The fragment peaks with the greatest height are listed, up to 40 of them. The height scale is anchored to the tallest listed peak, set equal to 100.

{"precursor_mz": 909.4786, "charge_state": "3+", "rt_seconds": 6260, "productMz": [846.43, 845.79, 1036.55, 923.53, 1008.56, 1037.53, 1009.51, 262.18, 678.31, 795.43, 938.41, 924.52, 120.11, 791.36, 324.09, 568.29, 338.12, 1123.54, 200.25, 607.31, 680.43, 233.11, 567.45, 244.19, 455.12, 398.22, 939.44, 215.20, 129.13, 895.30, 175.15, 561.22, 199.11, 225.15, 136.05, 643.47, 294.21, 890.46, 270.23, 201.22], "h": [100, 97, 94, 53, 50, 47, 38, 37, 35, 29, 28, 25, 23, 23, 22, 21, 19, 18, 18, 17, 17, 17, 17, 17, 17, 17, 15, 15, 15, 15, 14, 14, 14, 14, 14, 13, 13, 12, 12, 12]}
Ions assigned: {"175.15": "y1", "262.18": "y2", "607.31": "y5", "678.31": "y6", "791.36": "y7", "938.41": "y8", "1009.51": "y9", "1123.54": "y10", "845.79": "y15²⁺", "270.23": "b2", "795.43": "b7", "398.22": "b7²⁺", "923.53": "b8", "1036.55": "b9", "895.30": "b16²⁺", "244.19": "y2-H2O", "129.13": "a1", "567.45": "b5 or b10²⁺", "680.43": "b6 or b12²⁺", "120.11": "Imm-F", "924.52": "b8 isotope", "939.44": "y8 isotope", "1037.53": "b9 isotope"}
Putative IDs:
#1 RIPVTLDQIPPEMINAFIATEDSR	high
Calculated monoisotopic mass: 2725.4109 Da; Error: +1.1 ppm; Observed mass: 2725.414 Da

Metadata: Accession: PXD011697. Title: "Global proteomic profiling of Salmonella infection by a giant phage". The material is from Salmonella phage SPN3US. Experimental condition: material: cells; medium: M9CA medium with glucose. Digested with trypsin. Data acquired on Orbitrap Fusion Lumos. Fragment m/z values are accurate only to about 0.5.